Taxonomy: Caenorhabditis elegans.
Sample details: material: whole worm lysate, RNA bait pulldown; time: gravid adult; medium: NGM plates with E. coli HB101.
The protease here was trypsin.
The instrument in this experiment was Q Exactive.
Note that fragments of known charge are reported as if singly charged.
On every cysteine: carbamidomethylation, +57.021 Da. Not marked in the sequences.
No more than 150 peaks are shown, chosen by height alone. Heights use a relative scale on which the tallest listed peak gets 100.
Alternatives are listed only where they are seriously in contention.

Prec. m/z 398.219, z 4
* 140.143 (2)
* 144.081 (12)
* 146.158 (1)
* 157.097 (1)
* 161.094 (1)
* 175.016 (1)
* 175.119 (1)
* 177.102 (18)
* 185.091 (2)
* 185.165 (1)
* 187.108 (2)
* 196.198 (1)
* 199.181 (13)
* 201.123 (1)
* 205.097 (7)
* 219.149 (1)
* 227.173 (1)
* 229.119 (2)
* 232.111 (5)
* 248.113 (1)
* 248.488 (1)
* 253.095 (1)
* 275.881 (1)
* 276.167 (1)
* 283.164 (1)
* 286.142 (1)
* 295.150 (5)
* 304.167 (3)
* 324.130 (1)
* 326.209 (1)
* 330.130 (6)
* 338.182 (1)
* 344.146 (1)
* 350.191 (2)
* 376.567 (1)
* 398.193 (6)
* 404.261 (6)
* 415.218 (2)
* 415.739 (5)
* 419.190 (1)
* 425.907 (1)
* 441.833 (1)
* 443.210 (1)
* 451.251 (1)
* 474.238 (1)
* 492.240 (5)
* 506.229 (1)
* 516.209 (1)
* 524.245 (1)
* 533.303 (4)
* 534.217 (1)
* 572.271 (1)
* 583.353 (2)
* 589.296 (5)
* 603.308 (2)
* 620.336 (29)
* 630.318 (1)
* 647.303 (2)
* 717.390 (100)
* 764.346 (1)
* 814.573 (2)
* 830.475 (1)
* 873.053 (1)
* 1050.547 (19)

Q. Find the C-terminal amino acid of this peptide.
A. That is lysine (K).

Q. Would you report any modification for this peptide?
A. No reportable modification.

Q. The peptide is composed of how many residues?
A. The peptide is 14 residues long.

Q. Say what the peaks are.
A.
m/z 404.261: y3
m/z 533.303: y4
m/z 620.336: y5
m/z 717.390: y6
m/z 830.475: y7
m/z 415.739: y7^2
m/z 205.097: b2
m/z 304.167: b3
m/z 419.190: b4
m/z 534.217: b5
m/z 647.303: b6
m/z 603.308: y5-NH3
m/z 350.191: y6-H2O^2
m/z 516.209: b5-H2O
m/z 177.102: a2
m/z 276.167: a3
m/z 157.097: int PS-CO
m/z 185.091: int PS
m/z 199.181: int II-CO
m/z 201.123: int DI-CO
m/z 227.173: int II
m/z 229.119: int DI
m/z 330.130: int VDD
m/z 344.146: int DDI

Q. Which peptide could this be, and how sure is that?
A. GFVDDIIIPSETRK (0.99)

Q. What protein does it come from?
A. Propionyl-CoA carboxylase beta chain, mitochondrial (pccb-1, Q20676), residues 497 to 510.

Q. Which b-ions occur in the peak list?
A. b2, b3, b4, b5 and b6.